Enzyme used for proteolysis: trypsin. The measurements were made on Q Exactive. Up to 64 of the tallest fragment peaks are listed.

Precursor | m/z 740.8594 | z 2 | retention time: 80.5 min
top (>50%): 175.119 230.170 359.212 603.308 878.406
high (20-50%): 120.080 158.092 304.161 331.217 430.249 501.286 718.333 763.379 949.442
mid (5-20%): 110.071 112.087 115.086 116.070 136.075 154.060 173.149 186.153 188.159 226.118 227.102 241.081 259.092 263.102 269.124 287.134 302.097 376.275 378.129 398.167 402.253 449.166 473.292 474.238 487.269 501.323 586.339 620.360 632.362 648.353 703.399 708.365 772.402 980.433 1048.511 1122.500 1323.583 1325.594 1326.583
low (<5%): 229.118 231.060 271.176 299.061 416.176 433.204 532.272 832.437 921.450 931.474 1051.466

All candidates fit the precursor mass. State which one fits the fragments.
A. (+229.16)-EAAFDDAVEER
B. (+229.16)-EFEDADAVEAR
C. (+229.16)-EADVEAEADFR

(A)
b and y ions that find a matching peak: 17 for A, 3 for B and 5 for C.

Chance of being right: 99%
Peak assignments: imm R-NH3 = 112.087, imm F = 120.080, y(1)-NH3 = 158.092, y(1) = 175.119, int. VE = 229.118, intact tag = 230.170, int. DD = 231.060, int. EE-H2O = 241.081, int. EE = 259.092, int. FD = 263.102, y(2)-NH3 = 287.134, int. DDA = 302.097, y(2) = 304.161, a(1) = 331.217, b(1) = 359.212, int. FDD = 378.129, a(2) = 402.253, y(3)-NH3 = 416.176, b(2) = 430.249, y(3) = 433.204, int. AFDD = 449.166, a(3) = 473.292, b(3) = 501.286, y(4) = 532.272, y(5) = 603.308, a(4) = 620.360, b(4) = 648.353, y(6) = 718.333, b(5) = 763.379, b(6) = 878.406, a(7) = 921.450, b(7) = 949.442, y(8) = 980.433, b(8) = 1048.511, y(9) = 1051.466, y(10) = 1122.500